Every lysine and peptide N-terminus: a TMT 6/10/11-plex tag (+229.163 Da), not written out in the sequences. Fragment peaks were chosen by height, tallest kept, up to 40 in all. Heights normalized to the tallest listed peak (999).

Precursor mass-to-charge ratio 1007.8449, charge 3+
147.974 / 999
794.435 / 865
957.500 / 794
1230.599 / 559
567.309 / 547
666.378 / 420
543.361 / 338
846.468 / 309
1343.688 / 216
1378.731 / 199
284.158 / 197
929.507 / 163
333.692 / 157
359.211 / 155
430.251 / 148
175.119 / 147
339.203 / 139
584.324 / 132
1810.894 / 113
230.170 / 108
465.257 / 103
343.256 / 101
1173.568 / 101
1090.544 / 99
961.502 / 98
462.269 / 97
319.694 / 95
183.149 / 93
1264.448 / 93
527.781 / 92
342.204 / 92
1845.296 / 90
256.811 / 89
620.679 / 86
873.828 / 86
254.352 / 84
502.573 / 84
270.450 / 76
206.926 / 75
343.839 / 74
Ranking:
#1 EAHVQYPLQTFAIGM[+15.9949]EDSTDLLAAR (prob. 0.99)
Modified residues: oxidation on M15
Formula: C130[13C]4H210N33[15N]O43S
Calculated monoisotopic mass: 3020.5116 Da
Explained intensity: 71%
Cleavages seen: 13 of 24
Species: Canis lupus
Order taken from the database: Q9-M15, S18-D20, L21-A24
Assigned peaks:
175.119: y1
230.170: tag ion
284.158: b3²⁺
333.692: b4²⁺
339.203: int. PLQ
342.204: int. DLL
359.211: b1
430.251: b2
527.781: b7²⁺
543.361: y5
567.309: b3
584.324: b8²⁺
666.378: b4
794.435: b5
846.468: y8
929.507: a6
957.500: b6
961.502: y9
1090.544: y10
1173.568: b19-H2O²⁺
1230.599: y12-CH4SO
1343.688: y13-CH4SO
1378.731: b10-H2O

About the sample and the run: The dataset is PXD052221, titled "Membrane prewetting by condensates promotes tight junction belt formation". organism=Canis lupus familiaris. The sample: strain: MDCK-II. Enzyme: trypsin. Note that the instrument was Orbitrap Fusion Lumos.